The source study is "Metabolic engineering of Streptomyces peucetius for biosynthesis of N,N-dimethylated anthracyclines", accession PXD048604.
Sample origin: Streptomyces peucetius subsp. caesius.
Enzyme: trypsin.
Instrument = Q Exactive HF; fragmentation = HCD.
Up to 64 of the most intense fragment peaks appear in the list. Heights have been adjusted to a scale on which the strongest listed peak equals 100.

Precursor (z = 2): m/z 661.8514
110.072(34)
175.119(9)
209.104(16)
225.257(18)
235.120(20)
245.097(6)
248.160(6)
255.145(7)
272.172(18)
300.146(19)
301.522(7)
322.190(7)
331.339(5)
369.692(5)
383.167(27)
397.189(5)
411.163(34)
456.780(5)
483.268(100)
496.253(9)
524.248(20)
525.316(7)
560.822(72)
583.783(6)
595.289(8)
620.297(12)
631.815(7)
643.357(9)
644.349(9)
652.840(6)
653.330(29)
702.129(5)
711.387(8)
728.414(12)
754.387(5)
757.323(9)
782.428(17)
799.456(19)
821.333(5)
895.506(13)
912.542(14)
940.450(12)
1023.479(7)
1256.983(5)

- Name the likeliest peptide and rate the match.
  - SDAHLAATGARPR [99%]

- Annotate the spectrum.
  110.07: imm(H), 175.12: y1, 209.10: int AH, 255.15: y2-NH3, 272.17: y2, 322.19: int AHL, 383.17: a4, 411.16: b4, 496.25: a5, 524.25: b5, 560.82: y11²⁺, 595.29: b6, 711.39: y7-NH3, 728.41: y7, 782.43: y8-NH3, 799.46: y8, 895.51: y9-NH3, 912.54: y9

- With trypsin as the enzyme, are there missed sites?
  No missed sites.